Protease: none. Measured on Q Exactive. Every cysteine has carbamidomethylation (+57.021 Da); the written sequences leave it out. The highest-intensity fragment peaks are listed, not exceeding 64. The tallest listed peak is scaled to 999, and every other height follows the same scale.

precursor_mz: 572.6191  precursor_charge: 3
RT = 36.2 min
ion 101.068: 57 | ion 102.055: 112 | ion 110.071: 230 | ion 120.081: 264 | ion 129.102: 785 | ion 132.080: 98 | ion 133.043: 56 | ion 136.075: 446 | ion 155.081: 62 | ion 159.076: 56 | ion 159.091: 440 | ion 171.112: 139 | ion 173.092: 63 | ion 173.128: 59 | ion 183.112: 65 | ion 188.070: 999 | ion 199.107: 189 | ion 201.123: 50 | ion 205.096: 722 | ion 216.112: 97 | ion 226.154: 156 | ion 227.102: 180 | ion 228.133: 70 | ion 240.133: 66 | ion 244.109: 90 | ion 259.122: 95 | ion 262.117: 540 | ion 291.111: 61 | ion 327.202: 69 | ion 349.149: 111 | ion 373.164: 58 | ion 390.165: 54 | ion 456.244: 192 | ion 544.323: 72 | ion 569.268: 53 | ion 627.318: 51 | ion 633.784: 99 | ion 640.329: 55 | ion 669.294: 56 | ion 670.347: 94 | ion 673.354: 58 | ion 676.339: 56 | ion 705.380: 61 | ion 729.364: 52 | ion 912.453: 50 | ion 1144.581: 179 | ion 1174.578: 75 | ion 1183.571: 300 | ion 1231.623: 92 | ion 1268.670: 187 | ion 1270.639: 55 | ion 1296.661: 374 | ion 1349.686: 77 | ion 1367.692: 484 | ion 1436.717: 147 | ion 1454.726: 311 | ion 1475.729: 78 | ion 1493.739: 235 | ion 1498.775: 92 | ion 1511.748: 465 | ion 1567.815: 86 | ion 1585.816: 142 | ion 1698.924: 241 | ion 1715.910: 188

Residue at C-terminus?
Tryptophan, written W.

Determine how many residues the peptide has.
16 residues in total.

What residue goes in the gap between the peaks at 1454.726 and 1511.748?
Difference 57.022, in line with glycine (G) (residue mass 57.021).

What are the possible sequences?
PTKEPKPGSTCLASGW (95%)

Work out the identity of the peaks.
102.06 E immonium, 133.04 C(cam) immonium, 155.08 int. PG, 159.08 int. AS, 159.09 W immonium, 171.11 a2, 199.11 b2, 205.10 y1, 226.15 int. PK, 227.10 int. EP, 244.11 y2-H2O, 262.12 y2, 327.20 b3, 349.15 y3, 456.24 b4, 1183.57 b11, 1268.67 a12, 1296.66 b12, 1349.69 b13-H2O, 1367.69 b13, 1436.72 b14-H2O, 1454.73 b14, 1493.74 b15-H2O, 1511.75 b15

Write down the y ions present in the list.
y1, y2 and y3.

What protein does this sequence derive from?
Kallikrein 1-related peptidase b26 (Klk1b26, P36369), residues 142 to 157.

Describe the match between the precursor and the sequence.
With a calculated m/z of 572.6189, the error comes to +0.4 ppm.